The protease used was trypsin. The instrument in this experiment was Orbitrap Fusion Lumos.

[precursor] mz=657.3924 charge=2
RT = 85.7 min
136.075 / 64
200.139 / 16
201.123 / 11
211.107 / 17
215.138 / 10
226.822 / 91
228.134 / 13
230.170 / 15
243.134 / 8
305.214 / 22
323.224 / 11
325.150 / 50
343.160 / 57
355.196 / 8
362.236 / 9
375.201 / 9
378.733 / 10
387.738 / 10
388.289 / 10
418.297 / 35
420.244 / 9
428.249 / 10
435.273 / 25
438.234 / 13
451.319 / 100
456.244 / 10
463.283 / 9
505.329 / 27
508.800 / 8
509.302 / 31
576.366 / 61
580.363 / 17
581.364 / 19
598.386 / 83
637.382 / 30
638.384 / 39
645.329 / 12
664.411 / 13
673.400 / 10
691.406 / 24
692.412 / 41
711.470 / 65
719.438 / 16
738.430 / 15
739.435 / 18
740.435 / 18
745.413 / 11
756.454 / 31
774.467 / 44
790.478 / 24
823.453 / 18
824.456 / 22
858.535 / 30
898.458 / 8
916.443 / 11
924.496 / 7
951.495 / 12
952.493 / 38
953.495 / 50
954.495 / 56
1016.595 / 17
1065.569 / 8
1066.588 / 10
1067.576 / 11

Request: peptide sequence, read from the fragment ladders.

The precursor sits at m/z 657.3924 with charge 2+, so the neutral mass is 1312.770 Da.

y series (read from the C-terminus; start 19.018, water plus a proton):
y1 451.319: +432.301 = K(+304.21)
y2 598.386: +147.067 = F
y3 711.470: +113.084 = L/I
y4 858.535: +147.065 = F
End of the y ladder to MH+: 455.24 = a stretch that the mass alone does not identify

For the b series, read from the N-terminus and start from a proton (1.007):
b(n) 343.160: +342.153 = a stretch that the mass alone does not identify
b(n) 456.244: +113.084 = L/I

That gives {342.153}LFLFK[TMTpro]; these steps do not settle the rest. I and L are not distinguished.

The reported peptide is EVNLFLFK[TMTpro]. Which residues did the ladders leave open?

342.153 Da is EVN, whose residues add up to 342.154.
The peptide's calculated mass is 1312.772 Da.

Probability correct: 99%
Peak labels:
* 201.123 = a2
* 211.107 = b2-H2O
* 305.214 = tag ion
* 325.150 = b3-H2O
* 343.160 = b3
* 375.201 = internal NLF
* 428.249 = a4
* 438.234 = b4-H2O
* 451.319 = y1
* 456.244 = b4
* 581.364 = y2-NH3
* 598.386 = y2
* 711.470 = y3
* 858.535 = y4